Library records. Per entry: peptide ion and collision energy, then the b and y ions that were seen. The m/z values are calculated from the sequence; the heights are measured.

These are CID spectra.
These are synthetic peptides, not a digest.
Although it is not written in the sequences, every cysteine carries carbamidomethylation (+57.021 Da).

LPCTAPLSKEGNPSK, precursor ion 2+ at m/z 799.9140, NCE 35
(331.20, 7) y3+, (371.17, 4) b3+, (472.22, 3) b4+, (502.26, 7) y5+
(528.79, 3) y10++, (543.26, 15) b5+, (564.31, 2) y11++, (614.83, 2) y12++
(631.30, 7) y6+, (640.31, 1) b6+, (683.35, 2) b13++, (694.85, 33) y13++
(726.86, 8) b14++, (743.37, 46) y14++, (753.40, 3) b7+, (759.40, 5) y7+
(846.43, 10) y8+, (959.52, 3) y9+, (968.52, 3) b9+, (1056.57, 100) y10+
(1097.57, 5) b10+, (1127.61, 19) y11+, (1154.59, 1) b11+, (1228.65, 17) y12+
(1268.63, 15) b12+, (1388.68, 11) y13+, (1452.72, 2) b14+

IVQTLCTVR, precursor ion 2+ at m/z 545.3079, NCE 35
(175.12, 5) y1+, (213.16, 23) b2+, (274.19, 7) y2+, (324.68, 1) y5++
(341.22, 25) b3+, (375.24, 18) y3+, (439.23, 100) y7++, (442.27, 13) b4+
(488.77, 13) y8++, (535.27, 68) y4+, (555.35, 13) b5+, (648.35, 25) y5+
(715.38, 6) b6+, (749.40, 70) y6+, (816.43, 3) b7+, (877.46, 95) y7+
(915.50, 5) b8+, (976.52, 2) y8+

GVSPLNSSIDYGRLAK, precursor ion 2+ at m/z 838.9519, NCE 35
(331.23, 2) y3+, (341.18, 1) b4+, (454.27, 2) b5+, (487.34, 2) y4+
(544.36, 13) y5+, (555.30, 1) y10++, (568.31, 4) b6+, (612.32, 7) y11++
(655.34, 5) b7+, (668.86, 4) y12++, (673.84, 5) b13++, (707.42, 90) y6+
(717.39, 91) y13++, (730.38, 3) b14++, (742.37, 4) b8+, (760.91, 100) y14++
(765.90, 9) b15++, (810.44, 8) y15++, (822.45, 44) y7+, (855.46, 3) b9+
(935.53, 14) y8+, (970.48, 27) b10+, (1022.56, 20) y9+, (1109.59, 23) y10+
(1133.55, 3) b11+, (1190.57, 2) b12+, (1223.64, 16) y11+, (1336.72, 3) y12+
(1346.67, 5) b13+, (1433.77, 9) y13+, (1459.75, 4) b14+, (1520.81, 2) y14+
(1530.79, 9) b15+

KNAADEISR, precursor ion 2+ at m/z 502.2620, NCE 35
(175.12, 3) y1+, (243.15, 5) b2+, (262.15, 4) y2+, (314.18, 2) b3+
(345.67, 2) y6++, (371.69, 1) b7++, (375.24, 11) y3+, (381.19, 2) y7++
(385.22, 2) b4+, (415.21, 1) b8++, (438.21, 3) y8++, (619.30, 16) y5+
(629.29, 4) b6+, (690.34, 20) y6+, (742.37, 3) b7+, (761.38, 42) y7+
(829.41, 4) b8+, (875.42, 100) y8+

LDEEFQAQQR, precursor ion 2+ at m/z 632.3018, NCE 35
(229.12, 10) b2+, (303.18, 32) y2+, (315.67, 9) y5++, (358.16, 14) b3+
(389.20, 14) y6++, (431.24, 60) y3+, (453.73, 4) y7++, (487.20, 40) b4+
(502.27, 100) y4+, (518.25, 28) y8++, (575.76, 29) y9++, (762.33, 37) b6+
(777.40, 72) y6+, (833.37, 27) b7+, (906.44, 26) y7+, (961.43, 25) b8+
(1035.49, 13) y8+, (1089.48, 17) b9+, (1150.51, 6) y9+

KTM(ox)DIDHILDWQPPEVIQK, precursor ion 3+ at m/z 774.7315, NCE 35
(275.17, 1) y2+, (357.21, 2) y6++, (360.67, 1) b6++, (388.26, 2) y3+
(405.74, 8) y7++, (429.19, 6) b7++, (469.77, 4) y8++, (485.74, 6) b8++
(487.32, 4) y4+, (492.21, 3) b4+, (542.28, 8) b9++, (562.81, 2) y9++
(599.79, 23) b10++, (605.30, 3) b5+, (616.37, 2) y5+, (620.32, 2) y10++
(676.86, 4) y11++, (692.83, 12) b11++, (713.42, 8) y6+, (720.32, 8) b6+
(733.41, 4) y12++, (756.86, 100) b12++, (801.94, 1) y13++, (805.39, 6) b13++
(810.47, 90) y7+, (853.91, 2) b14++, (857.38, 7) b7+, (859.45, 3) y14++
(915.99, 6) y15++, (918.44, 3) b15++, (938.53, 9) y8+, (967.97, 4) b16++
(970.47, 6) b8+, (973.50, 3) y16++, (1024.51, 8) b17++, (1047.02, 2) y17++
(1083.55, 3) b9+, (1088.54, 9) b18++, (1097.55, 8) y18++, (1124.61, 9) y9+
(1198.58, 4) b10+, (1239.64, 6) y10+, (1352.72, 3) y11+, (1384.66, 3) b11+
(1512.72, 4) b12+

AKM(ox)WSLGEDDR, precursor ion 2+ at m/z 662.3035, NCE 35
(200.14, 13) b2+, (290.15, 67) y2+, (347.17, 13) b3+, (405.17, 13) y3+
(533.25, 17) b4+, (534.22, 13) y4+, (562.74, 13) y9++, (591.24, 77) y5+
(620.29, 10) b5+, (626.78, 23) y10++, (704.32, 40) y6+, (733.37, 20) b6+
(790.39, 7) b7+, (791.35, 67) y7+, (919.43, 10) b8+, (977.43, 100) y8+
(1034.46, 73) b9+, (1124.47, 77) y9+, (1149.49, 20) b10+

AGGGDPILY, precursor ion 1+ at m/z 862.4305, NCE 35
(295.17, 2) y2+, (358.14, 4) b5+, (505.30, 26) y4+, (568.27, 37) b7+
(681.36, 100) b8+, (734.37, 1) y7+

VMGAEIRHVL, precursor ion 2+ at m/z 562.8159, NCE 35
(231.17, 8) y2+, (288.14, 5) b3+, (319.21, 3) y5++, (359.17, 3) b4+
(368.23, 8) y3+, (379.20, 4) b7++, (447.76, 69) y8++, (488.22, 12) b5+
(497.27, 100) b9++, (513.28, 18) y9++, (524.33, 11) y4+, (601.30, 3) b6+
(637.41, 11) y5+, (757.40, 5) b7+, (766.46, 10) y6+, (837.49, 3) y7+
(894.52, 45) y8+, (993.53, 3) b9+

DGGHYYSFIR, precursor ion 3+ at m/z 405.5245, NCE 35
(144.61, 4) y2++, (173.06, 9) b2+, (175.12, 42) y1+, (184.07, 4) b4++
(218.14, 17) y3++, (230.08, 10) b3+, (261.66, 25) y4++, (265.60, 2) b5++
(288.20, 73) y2+, (343.19, 15) y5++, (347.14, 28) b6++, (367.14, 100) b4+
(390.65, 62) b7++, (424.72, 9) y6++, (435.27, 78) y3+, (464.19, 9) b8++
(493.25, 56) y7++, (520.73, 10) b9++, (521.76, 33) y8++, (522.30, 74) y4+
(530.20, 7) b5+, (550.27, 37) y9++, (685.37, 2) y5+, (693.26, 7) b6+
(780.29, 5) b7+

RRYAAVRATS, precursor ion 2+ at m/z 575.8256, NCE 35
(313.21, 4) b2+, (359.21, 1) b6++, (419.72, 2) y8++, (434.24, 2) y4+
(437.26, 19) b7++, (472.78, 4) b8++, (476.27, 1) b3+, (497.78, 100) y9++
(523.30, 20) b9++, (533.30, 5) y5+, (547.31, 2) b4+, (604.34, 1) y6+
(675.38, 5) y7+, (717.42, 2) b6+, (838.44, 19) y8+, (994.54, 5) y9+

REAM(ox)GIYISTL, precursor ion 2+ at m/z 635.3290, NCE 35
(233.15, 12) y2+, (320.18, 19) y3+, (357.19, 2) b3+, (419.20, 7) b7++
(433.27, 8) y4+, (475.74, 39) b8++, (504.22, 31) b4+, (519.26, 11) b9++
(561.24, 100) b5+, (569.78, 37) b10++, (596.33, 43) y5+, (674.33, 65) b6+
(766.43, 2) y7+, (837.39, 32) b7+, (913.47, 2) y8+, (950.48, 79) b8+
(1037.51, 27) b9+, (1138.56, 3) b10+

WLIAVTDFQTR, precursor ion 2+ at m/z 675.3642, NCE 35
(276.17, 5) y2+, (300.17, 42) b2+, (404.23, 7) y3+, (413.25, 24) b3+
(469.24, 1) y8++, (484.29, 18) b4+, (525.78, 12) y9++, (551.29, 17) y4+
(583.36, 45) b5+, (666.32, 57) y5+, (684.41, 4) b6+, (767.37, 100) y6+
(799.43, 11) b7+, (866.44, 53) y7+, (937.47, 83) y8+, (946.50, 5) b8+
(1050.56, 74) y9+, (1074.56, 5) b9+, (1163.64, 2) y10+, (1175.61, 4) b10+

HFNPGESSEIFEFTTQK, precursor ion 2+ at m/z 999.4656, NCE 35
(285.13, 9) b2+, (376.22, 4) y3+, (399.18, 11) b3+, (477.27, 9) y4+
(493.20, 4) b9++, (553.25, 4) b5+, (615.31, 4) y10++, (623.28, 2) b11++
(624.34, 22) y5+, (658.82, 4) y11++, (682.29, 20) b6+, (687.80, 4) b12++
(723.34, 7) y12++, (751.85, 6) y13++, (753.38, 26) y6+, (761.34, 9) b13++
(769.33, 6) b7+, (800.38, 41) y14++, (811.86, 7) b14++, (856.36, 6) b8+
(857.40, 7) y15++, (862.38, 6) b15++, (900.45, 30) y7+, (926.41, 15) b16++
(930.94, 15) y16++, (985.40, 11) b9+, (1013.53, 9) y8+, (1098.49, 24) b10+
(1142.57, 15) y9+, (1229.60, 9) y10+, (1245.55, 19) b11+, (1316.64, 35) y11+
(1374.60, 15) b12+, (1445.68, 4) y12+, (1502.70, 9) y13+, (1521.66, 11) b13+
(1599.75, 100) y14+, (1622.71, 4) b14+, (1713.80, 63) y15+, (1723.76, 4) b15+
(1851.82, 6) b16+, (1860.86, 4) y16+